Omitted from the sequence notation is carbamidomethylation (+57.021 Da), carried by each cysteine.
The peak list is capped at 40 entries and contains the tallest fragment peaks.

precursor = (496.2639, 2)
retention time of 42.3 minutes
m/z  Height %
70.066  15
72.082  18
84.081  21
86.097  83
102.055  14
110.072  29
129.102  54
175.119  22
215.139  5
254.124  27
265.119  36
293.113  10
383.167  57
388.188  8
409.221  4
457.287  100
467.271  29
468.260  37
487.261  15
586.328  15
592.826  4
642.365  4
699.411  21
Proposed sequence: EYLEPGKR (0.99)
Mods: none; Theoretical neutral mass: 990.5134 Da; Precursor error: -0.2 ppm; Cleavages seen: 4 of 7; Taxon: Pseudomonas putida; Neutral mass: 990.513 Da; Order taken from the database: E1-Y2, P5-K7
Peaks accounted for: immonium P 70.07 | immonium K-NH3 84.08 | immonium L/I 86.10 | a1 102.06 | y1 175.12 | a2 265.12 | b2 293.11 | b3-H2O 388.19 | y4 457.29 | prec-H2O++ 487.26 | y5 586.33 | y6 699.41

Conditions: The analysed material came from Pseudomonas putida KT2440. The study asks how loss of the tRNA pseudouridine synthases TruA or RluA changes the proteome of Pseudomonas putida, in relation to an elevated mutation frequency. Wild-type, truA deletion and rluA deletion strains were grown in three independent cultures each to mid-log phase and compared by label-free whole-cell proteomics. Conditions of this sample: strain: PaW85 (KT2440 isogenic); material: whole cells; genotype: rluA deletion; medium: M9 glucose + casamino acids; time: mid-log phase. Enzymatic digestion was performed using trypsin. Acquisition was done on LTQ Orbitrap XL.